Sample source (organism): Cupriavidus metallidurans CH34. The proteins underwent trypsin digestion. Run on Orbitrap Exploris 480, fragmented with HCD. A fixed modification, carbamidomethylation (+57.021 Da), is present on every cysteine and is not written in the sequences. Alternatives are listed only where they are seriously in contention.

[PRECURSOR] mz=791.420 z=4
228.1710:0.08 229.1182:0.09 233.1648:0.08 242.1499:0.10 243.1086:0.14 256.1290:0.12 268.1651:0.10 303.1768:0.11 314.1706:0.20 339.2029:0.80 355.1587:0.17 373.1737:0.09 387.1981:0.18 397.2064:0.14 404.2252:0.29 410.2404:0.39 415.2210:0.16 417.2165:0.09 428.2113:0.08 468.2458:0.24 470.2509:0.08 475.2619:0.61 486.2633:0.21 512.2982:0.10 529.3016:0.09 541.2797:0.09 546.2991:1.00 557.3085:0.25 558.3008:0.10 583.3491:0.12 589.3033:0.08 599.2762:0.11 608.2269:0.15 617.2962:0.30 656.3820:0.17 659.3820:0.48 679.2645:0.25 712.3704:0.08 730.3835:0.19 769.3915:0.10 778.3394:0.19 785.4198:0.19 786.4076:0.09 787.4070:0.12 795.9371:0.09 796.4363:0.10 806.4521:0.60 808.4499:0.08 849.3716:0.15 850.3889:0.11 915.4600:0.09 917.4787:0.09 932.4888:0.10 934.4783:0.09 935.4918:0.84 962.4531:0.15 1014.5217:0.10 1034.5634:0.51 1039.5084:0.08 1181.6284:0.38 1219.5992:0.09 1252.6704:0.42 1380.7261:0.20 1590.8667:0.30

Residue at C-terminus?
It is arginine (R).

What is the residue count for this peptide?
It has 30 residues.

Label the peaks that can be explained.
y(5) 546.2991
y(8) 935.4918
internal PLQ 339.2029
y(4) 475.2619
y(7) 806.4521
y(9) 1034.5634
y(6) 659.3820
y(11) 1252.6704
internal PLQA 410.2404
y(10) 1181.6284
b(6) 617.2962
y(14) 1590.8667
y(3) 404.2252
internal PLQAF 557.3085
y(8)++ 468.2458
b(3) 314.1706
y(12) 1380.7261
b(7) 730.3835
y(3)-NH3 387.1981
b(4) 415.2210
b(4)-H2O 397.2064
b(8) 787.4070
y(2) 303.1768
internal LQ 242.1499
b(8)-H2O 769.3915
internal AVP 268.1651
y(14)++ iso1 796.4363
b(10) 1014.5217
y(8)-H2O 917.4787
internal ITAM 417.2165
y(14)++ 795.9371
b(9) 915.4600
internal VE 229.1182
b(7)-H2O 712.3704
a(6) 589.3033

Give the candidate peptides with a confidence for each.
AEITAMLGQVDATTAVPLQAFVEFLAATQR
Match probability: 99%
Also possible: none close